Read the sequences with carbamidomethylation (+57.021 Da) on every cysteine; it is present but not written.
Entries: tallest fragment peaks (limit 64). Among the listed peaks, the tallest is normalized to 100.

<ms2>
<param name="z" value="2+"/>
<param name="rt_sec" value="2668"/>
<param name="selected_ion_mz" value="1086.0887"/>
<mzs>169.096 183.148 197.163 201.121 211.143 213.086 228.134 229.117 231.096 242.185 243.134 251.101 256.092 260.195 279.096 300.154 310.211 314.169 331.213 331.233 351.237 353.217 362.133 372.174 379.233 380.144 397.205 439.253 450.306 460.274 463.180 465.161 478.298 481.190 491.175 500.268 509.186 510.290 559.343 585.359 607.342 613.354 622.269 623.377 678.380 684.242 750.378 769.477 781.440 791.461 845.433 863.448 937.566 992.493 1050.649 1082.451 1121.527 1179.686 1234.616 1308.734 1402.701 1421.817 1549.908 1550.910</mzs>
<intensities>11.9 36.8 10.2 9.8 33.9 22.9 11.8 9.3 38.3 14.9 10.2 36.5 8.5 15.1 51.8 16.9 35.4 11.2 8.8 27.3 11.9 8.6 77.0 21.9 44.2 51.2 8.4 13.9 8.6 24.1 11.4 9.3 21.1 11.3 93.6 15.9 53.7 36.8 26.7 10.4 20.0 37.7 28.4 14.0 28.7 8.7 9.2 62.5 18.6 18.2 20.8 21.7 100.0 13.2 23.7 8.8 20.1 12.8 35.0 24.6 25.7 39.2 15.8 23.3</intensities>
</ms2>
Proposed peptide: DYTEIKLEELPAPIVEALK, 99%
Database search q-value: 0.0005
Observed mass: 2170.163 Da
Cleavage: one end was not made by the enzyme
Residues the ladder does not order: D1-Y2, P11-A12, L18-K19
What each peak is: y2 = 260.195, y3 = 331.233, y4 = 460.274, y5 = 559.343, y7 = 769.477, y9 = 937.566, y10 = 1050.649, y11 = 1179.686, y12 = 1308.734, y13 = 1421.817, y14 = 1549.908, b2 = 279.096, b3 = 380.144, b4 = 509.186, b5 = 622.269, b7 = 863.448, b8 = 992.493, b9 = 1121.527, b10 = 1234.616, b12 = 1402.701, b13^2 = 750.378, y2-18 = 242.185, b3-18 = 362.133, b4-18 = 491.175, b7-18 = 845.433, a2 = 251.101, a4 = 481.190, internal PA = 169.096, internal LP-28 = 183.148, internal VE-28 = 201.121, internal LP = 211.143, internal TE-18 = 213.086, internal VE = 229.117, internal TE = 231.096, internal EI = 243.134, internal VEA = 300.154, internal PIV = 310.211, internal EAL = 314.169, internal LEE = 372.174, internal LPAP = 379.233, internal PIVE = 439.253, internal PAPIV = 478.298, internal KLEE = 500.268, internal PIVEA = 510.290, internal PAPIVE = 607.342, internal PIVEAL = 623.377, y14 M+1 = 1550.910

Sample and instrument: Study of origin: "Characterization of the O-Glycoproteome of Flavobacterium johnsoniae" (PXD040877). Taxonomy: Flavobacterium johnsoniae UW101. Sample details: strain: UW101; material: soluble fraction; extract: SDS-PAGE gel bands, trypsin digest. Proteolysis: trypsin. MS used: Orbitrap Fusion Lumos.